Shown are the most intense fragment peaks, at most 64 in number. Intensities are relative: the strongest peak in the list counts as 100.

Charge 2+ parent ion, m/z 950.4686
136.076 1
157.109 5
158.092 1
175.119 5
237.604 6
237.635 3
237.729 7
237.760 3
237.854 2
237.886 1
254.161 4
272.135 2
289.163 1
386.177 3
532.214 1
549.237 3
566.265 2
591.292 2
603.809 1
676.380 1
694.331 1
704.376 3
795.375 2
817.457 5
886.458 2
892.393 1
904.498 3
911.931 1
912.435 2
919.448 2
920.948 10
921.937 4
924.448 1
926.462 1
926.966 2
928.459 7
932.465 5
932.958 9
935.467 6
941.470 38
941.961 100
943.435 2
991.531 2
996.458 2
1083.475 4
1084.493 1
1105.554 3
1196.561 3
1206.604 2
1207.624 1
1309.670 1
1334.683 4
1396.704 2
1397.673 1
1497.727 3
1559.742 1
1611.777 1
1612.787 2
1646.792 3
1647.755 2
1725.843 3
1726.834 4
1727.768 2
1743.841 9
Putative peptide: RPSYSILSSNTQYNNR
Certainty: 0.99
Modifications: none
Molecular formula: C80H126N26O28
Monoisotopic mass: 1898.9235 Da
Share of listed intensity explained: 73%
Backbone bonds with an ion: 15 of 15
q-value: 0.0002
Species: Segatella baroniae
Observed mass: 1898.923 Da
Stretches of unproven order: none
Interpreted peaks: 941.961 is precursor-NH3²⁺, 941.470 is precursor-H2O²⁺, 1743.841 is y15, 157.109 is y1-H2O, 175.119 is y1, 817.457 is b7, 1726.834 is y15-NH3, 1334.683 is b12, 1083.475 is y9, 254.161 is b2, 1725.843 is b15, 1196.561 is y10, 386.177 is y3-NH3, 904.498 is b8, 704.376 is b6, 1646.792 is y14, 1105.554 is b10, 549.237 is y4-NH3, 1497.727 is b13, 272.135 is y2-NH3, 1206.604 is b11, 566.265 is y4, 991.531 is b9, 591.292 is b5, 996.458 is y8, 1612.787 is b14 M+1, 1396.704 is y12, 795.375 is y6, 1611.777 is b14, 136.076 is immonium Y, 1309.670 is y11, 289.163 is y2, 892.393 is y7-NH3, 676.380 is a6, 694.331 is y5, 158.092 is y1-NH3, 1559.742 is y13, 603.809 is b11²⁺

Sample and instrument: This sample is of Segatella baroniae B14 origin. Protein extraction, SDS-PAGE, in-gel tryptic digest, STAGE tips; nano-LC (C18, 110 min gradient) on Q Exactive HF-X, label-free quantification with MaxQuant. Sample conditions: strain: B14; material: cells; medium: M2-B. Proteins were proteolysed with trypsin. Precursor fragmentation: HCD.